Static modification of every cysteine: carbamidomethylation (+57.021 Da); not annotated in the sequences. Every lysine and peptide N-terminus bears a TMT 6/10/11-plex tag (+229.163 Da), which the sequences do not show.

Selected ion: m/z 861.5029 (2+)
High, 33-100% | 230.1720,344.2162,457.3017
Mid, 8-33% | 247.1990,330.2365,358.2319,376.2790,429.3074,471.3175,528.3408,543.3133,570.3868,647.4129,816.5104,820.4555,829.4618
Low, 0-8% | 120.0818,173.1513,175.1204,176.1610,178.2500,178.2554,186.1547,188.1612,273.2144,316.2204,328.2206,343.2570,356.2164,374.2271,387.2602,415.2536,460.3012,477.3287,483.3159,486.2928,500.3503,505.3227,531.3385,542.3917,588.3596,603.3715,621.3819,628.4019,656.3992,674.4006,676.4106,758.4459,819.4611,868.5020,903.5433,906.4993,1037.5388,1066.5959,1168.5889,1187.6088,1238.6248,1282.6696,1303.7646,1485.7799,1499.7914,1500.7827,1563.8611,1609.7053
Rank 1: NAAGIYSPTIEK (99%)
Monoisotopic mass: 1720.9765 Da; Error: +8.5 ppm; Explained intensity: 38%; Backbone bonds with an ion: 9 of 11; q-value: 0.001; Observed mass: 1720.991 Da; Order not fixed by the main ion series: P8-I10
Marked peaks:
230.17  intact tag
344.22  b1
376.28  y1
543.31  b4
816.51  y5
486.29  b3
656.40  b5
903.54  y6
819.46  b6
316.22  a1
505.32  y2
906.50  b7
628.40  a5
387.26  a2
415.25  b2

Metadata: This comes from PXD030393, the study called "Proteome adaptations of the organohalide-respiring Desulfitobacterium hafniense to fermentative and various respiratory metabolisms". Biological source: Desulfitobacterium hafniense DCB-2. Recorded for this sample: strain: DCB-2; material: cells; extract: OFF-Gel peptide fraction; fraction: 07. Peptides were generated by digestion with trypsin. Fragment spectra were generated by HCD and measured on Orbitrap Fusion Lumos.